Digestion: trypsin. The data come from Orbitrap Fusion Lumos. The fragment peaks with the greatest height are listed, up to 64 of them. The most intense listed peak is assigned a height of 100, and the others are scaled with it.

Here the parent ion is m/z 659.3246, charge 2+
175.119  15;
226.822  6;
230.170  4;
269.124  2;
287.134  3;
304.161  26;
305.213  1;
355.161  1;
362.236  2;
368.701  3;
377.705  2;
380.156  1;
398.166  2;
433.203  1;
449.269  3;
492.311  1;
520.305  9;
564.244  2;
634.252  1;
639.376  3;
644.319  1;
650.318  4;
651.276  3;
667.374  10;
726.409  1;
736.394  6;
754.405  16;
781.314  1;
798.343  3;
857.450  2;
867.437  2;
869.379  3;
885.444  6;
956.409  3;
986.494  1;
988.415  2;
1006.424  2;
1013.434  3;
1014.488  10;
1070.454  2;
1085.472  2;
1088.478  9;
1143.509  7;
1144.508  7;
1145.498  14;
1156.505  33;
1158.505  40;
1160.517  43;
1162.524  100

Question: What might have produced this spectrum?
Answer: [TMTpro]-GSAFSMEER (prob. 99%)

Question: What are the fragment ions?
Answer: 175.119 [y1], 287.134 [y2-17], 304.161 [y2], 305.213 [whole tag], 362.236 [b1], 433.203 [y3], 449.269 [b2], 492.311 [a3], 520.305 [b3], 564.244 [y4], 634.252 [y5-17], 639.376 [a4], 650.318 [prec-18^2], 651.276 [y5], 667.374 [b4], 726.409 [a5], 736.394 [b5-18], 754.405 [b5], 781.314 [y6-17], 798.343 [y6], 857.450 [a6], 867.437 [b6-18], 869.379 [y7], 885.444 [b6], 956.409 [y8], 986.494 [a7], 1014.488 [b7]